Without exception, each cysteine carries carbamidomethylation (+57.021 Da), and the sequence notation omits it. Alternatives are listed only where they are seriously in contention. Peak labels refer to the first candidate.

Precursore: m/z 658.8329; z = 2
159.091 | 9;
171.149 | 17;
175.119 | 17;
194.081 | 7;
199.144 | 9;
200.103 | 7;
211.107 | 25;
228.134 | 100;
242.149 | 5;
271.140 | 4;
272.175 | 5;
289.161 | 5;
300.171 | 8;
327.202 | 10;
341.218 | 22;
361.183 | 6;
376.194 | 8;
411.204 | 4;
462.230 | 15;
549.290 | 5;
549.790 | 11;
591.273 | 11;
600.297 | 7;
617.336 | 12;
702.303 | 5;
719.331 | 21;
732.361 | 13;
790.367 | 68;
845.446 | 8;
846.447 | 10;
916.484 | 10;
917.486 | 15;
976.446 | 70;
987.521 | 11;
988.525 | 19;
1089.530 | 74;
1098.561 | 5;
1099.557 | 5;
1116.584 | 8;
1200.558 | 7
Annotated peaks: 175.119 (y1); 361.183 (y3); 462.230 (y4); 591.273 (y5); 719.331 (y6); 790.367 (y7); 976.446 (y8); 1089.530 (y9); 228.134 (b2); 341.218 (b3); 702.303 (y6-NH3); 1200.558 (y10-NH3); 600.297 (y10-H2O^2); 211.107 (b2-NH3); 200.103 (AQ internal); 242.149 (QL internal); 272.175 (LW-CO internal); 300.171 (LW internal); 159.091 (imm W)
Peptide call: VQLWAQETGER
Confidence in the match: 0.99
Not ruled out: -
PTMs: none
Formula: C57H89N17O19
Error: -0.6 ppm
Cleavages seen: 8 of 10
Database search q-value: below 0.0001
Protein: NDP-polyphosphate phosphotransferase 2 (ppk2, Q5LU04)
Observed mass: 1315.651 Da
Order taken from the database: V1-Q2, G9-E10
Likely also present: VVQAALDQLSGGR, charge 2, m/z 657.36; its peaks: 199.144 (b2); 289.161 (y3); 327.202 (b3); 376.194 (y4); 617.336 (y6); 732.361 (y7); 845.446 (y8); 916.484 (y9); 987.521 (y10)

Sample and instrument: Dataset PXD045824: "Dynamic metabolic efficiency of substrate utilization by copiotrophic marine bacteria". Species listed for the study: Alteromonas macleodii and Ruegeria pomeroyi DSS-3. Sample details: strain: DSS-3; material: cells; medium: acetate. Enzymatic digestion was performed using trypsin. Mass spectrometer: Orbitrap Fusion.